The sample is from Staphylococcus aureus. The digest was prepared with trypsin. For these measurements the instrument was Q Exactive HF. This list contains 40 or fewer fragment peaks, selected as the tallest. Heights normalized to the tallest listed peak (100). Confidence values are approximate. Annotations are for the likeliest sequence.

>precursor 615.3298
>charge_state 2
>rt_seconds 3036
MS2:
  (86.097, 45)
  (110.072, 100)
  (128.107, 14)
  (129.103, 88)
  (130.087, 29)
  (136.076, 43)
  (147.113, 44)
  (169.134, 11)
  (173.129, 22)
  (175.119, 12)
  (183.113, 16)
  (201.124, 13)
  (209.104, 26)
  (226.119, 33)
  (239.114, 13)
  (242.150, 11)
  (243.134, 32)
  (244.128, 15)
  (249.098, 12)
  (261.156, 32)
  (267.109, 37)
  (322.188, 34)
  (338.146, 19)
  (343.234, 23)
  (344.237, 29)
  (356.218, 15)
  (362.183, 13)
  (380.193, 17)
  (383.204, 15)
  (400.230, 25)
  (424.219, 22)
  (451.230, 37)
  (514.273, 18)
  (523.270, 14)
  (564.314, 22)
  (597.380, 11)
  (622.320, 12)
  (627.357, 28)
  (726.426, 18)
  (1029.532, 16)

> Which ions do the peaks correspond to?
110.072	Imm-H
129.103	y1-H2O+
86.097	Imm-L/I
147.113	y1+
136.076	Imm-Y
451.230	b4+
267.109	int HE
322.188	b3+
243.134	int EI
261.156	y2+
130.087	y1-NH3+
209.104	int AH
424.219	y3+
564.314	b5+
338.146	int AHE
380.193	int HEI
356.218	int EIL
244.128	y2-NH3+
523.270	y8++
362.183	int HEI-H2O
239.114	int HE-CO
249.098	int HE-H2O

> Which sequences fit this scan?
1) IAHEILEYNK - 99%

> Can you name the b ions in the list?
b3, b4 and b5.

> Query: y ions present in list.
y1, y2, y3 and y8.

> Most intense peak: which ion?
Identity of m/z 110.072: Imm-H - the immonium ion of histidine.